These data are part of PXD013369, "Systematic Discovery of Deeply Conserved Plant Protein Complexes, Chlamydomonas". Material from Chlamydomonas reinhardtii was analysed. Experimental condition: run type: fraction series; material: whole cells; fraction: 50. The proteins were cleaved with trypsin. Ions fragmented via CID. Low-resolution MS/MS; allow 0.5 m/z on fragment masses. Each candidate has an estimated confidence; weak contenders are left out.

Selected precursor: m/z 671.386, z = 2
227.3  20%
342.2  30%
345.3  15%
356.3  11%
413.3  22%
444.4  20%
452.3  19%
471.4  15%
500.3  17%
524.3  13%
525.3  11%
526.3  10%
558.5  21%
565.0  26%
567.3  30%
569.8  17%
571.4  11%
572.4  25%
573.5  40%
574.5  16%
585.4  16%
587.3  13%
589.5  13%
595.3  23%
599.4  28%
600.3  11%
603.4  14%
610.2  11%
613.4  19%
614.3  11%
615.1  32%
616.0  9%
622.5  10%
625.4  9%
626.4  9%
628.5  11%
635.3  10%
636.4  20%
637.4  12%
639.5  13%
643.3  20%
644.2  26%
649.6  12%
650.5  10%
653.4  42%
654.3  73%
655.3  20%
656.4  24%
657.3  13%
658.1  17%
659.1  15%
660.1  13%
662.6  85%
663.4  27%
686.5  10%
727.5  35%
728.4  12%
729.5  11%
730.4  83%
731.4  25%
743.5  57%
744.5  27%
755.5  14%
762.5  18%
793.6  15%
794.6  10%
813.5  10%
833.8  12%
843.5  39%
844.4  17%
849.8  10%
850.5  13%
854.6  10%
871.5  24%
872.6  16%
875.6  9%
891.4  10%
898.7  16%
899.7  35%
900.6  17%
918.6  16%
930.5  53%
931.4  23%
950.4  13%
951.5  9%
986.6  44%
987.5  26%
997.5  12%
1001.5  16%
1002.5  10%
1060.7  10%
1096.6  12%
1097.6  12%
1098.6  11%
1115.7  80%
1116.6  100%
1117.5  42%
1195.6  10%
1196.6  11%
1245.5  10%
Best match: LLEDQGLEVVVK (0.99)
Formula: C60H104N14O20
Theoretical neutral mass: 1340.7551 Da
Intensity explained: 32%
Annotated peaks:
  227.3 b2+
  345.3 y3+
  356.3 b3+
  444.4 y4+
  471.4 b4+
  558.5 y10++
  571.4 a5+
  573.5 y5+
  574.5 y5+ M+1
  599.4 b5+
  600.3 b5+ M+1
  615.1 y11++
  656.4 b6+
  657.3 b6+ M+1
  662.6 parent-H2O++
  686.5 y6+
  743.5 y7+
  744.5 y7+ M+1
  854.6 y8-NH3+
  871.5 y8+
  872.6 y8+ M+1
  986.6 y9+
  987.5 y9+ M+1
  997.5 b9+
  1096.6 b10+
  1115.7 y10+
  1195.6 b11+